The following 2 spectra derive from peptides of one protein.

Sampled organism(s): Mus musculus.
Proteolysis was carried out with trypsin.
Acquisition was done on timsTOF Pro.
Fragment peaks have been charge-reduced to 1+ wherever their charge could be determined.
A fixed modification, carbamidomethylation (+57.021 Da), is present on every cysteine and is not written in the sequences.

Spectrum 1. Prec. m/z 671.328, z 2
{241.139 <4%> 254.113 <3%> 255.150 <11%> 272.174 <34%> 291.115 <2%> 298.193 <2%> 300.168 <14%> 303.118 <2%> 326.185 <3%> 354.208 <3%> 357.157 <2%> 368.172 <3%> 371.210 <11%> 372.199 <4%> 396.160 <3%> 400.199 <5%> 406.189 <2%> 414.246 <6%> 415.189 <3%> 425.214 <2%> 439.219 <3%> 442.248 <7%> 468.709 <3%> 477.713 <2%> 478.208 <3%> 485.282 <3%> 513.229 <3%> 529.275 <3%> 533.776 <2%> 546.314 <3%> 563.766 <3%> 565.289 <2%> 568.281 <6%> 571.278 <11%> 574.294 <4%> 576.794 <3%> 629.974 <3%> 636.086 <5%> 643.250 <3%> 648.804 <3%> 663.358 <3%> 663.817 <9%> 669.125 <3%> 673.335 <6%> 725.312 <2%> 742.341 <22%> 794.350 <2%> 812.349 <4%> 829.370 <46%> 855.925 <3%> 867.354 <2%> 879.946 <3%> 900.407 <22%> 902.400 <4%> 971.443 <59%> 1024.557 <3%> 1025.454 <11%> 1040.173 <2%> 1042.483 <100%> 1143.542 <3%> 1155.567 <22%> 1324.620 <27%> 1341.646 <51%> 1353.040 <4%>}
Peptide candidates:
* WLAAASGNHCVR	firm, 99%
Explained peaks:
y4	571.278
y6 +GN	742.341
y7 +S	829.370
y7(2+)	415.189
y8 +A	900.407
y9 +A	971.443
y10 +A	1042.483
y11 +L	1155.567
b2 +WL	300.168
b3 +A	371.210
b4 +A	442.248
y6-NH3	725.312
y7-NH3	812.349
y7-H2O(2+)	406.189
y9-NH3(2+)	477.713
y10-NH3	1025.454
y10-NH3(2+)	513.229
a2	272.174
a4	414.246
precursor	1341.646
int. SGNH	396.160

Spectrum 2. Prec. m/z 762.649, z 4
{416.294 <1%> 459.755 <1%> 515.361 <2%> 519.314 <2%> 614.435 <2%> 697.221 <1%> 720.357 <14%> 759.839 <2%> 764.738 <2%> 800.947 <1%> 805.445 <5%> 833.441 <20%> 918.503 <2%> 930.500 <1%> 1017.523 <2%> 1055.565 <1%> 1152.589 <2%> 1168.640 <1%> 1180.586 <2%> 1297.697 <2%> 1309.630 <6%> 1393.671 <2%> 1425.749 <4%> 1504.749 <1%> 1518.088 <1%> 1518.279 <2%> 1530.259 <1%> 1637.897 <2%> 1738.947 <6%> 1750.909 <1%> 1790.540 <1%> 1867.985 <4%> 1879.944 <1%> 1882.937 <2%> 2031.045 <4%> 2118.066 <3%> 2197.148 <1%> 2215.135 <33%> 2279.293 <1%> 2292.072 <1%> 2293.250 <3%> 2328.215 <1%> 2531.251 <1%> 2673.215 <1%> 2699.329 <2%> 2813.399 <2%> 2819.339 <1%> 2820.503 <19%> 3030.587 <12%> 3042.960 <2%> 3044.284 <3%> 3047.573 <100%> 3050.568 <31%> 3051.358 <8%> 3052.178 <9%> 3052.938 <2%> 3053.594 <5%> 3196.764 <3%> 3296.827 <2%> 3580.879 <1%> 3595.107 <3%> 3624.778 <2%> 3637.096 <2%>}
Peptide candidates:
* [-17.0265]-QAFRPHLPSYETLVQEIHHYVTSIAK	firm, 99%
Explained peaks:
y5	519.314
y8 +HYV	918.503
y8(2+)	459.755
y9 +H	1055.565
y10 +I	1168.640
y11 +E	1297.697
y12 +Q	1425.749
y14 +LV	1637.897
y15 +T	1738.947
y16 +E	1867.985
y17 +Y	2031.045
y18 +S	2118.066
y19 +P	2215.135
y20 +L	2328.215
b6	720.357
b7 +L	833.441
b8 +P	930.500
b9 +S	1017.523
b10 +Y	1180.586
b11 +E	1309.630
b15	1750.909
b16 +E	1879.944
y19-H2O	2197.148
b23-H2O	2699.329
b24-NH3	2813.399
a7	805.445
a10	1152.589
precursor	3047.573

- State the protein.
  Midasin (Mdn1, A2ANY6).